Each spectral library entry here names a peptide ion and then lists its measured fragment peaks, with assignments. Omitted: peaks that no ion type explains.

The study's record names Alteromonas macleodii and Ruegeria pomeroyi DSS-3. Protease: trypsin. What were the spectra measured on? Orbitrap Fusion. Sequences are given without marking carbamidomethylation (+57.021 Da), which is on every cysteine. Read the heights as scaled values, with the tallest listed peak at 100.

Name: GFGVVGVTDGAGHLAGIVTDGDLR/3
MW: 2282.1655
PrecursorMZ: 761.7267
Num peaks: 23
157.097 11 internal-GV
175.119 25 y1
177.102 66 a2
205.097 46 b2
262.118 78 b3
288.203 100 y2
333.191 52 a4
361.186 34 b4
432.260 12 a5
460.252 44 b5
508.769 13 y10^2
676.327 21 y6
726.384 14 y15^2
775.396 22 y7
834.421 17 y17^2
912.464 29 b20^2
912.968 48 b20^2 M+1
945.501 33 y9
961.999 24 y20^2
962.502 41 y20^2 M+1
1016.531 80 y10
1129.618 26 y11
1323.712 13 y13
Confidence: 0.99

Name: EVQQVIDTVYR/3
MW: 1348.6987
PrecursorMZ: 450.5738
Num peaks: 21
175.119 37 y1
201.123 22 a2
211.107 18 b2-18
229.118 19 b2
257.124 29 internal-QQ
269.652 10 y4^2
321.155 28 y2-17
338.181 42 y2
339.164 51 b3-18
356.192 18 internal-VQQ
357.175 19 b3
437.250 24 y3
467.224 24 b4-18
485.235 26 b4
538.298 56 y4
566.293 12 b5-18
584.302 16 b5
635.313 25 y5-18
653.324 100 y5
748.398 11 y6-18
766.407 18 y6
Confidence: 0.99

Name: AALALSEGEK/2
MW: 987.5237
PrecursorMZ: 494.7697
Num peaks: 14
157.133 60 internal-AL-28
185.128 53 internal-AL
217.082 9 internal-SE
256.165 50 b3
258.145 8 y2-18
274.102 7 internal-SEG
327.202 11 b4
333.176 36 y3
444.208 8 y4-18
462.218 16 y4
549.251 62 y5
662.334 79 y6
733.371 100 y7
846.455 39 y8
Confidence: 0.99

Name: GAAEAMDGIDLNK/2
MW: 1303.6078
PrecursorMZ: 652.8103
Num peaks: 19
173.092 35 internal-AE-28
200.103 90 b3
201.087 100 internal-AE
229.118 15 internal-ID
244.129 13 y2-17
261.155 57 y2
272.123 53 internal-AAE
301.150 21 a4
311.135 22 b4-18
329.145 31 b4
374.239 41 y3
400.182 16 b5
401.166 22 internal-DGID
489.266 57 y4
659.370 70 y6
774.397 75 y7
905.438 78 y8
976.474 91 y9
1105.512 25 y10
Confidence: 0.99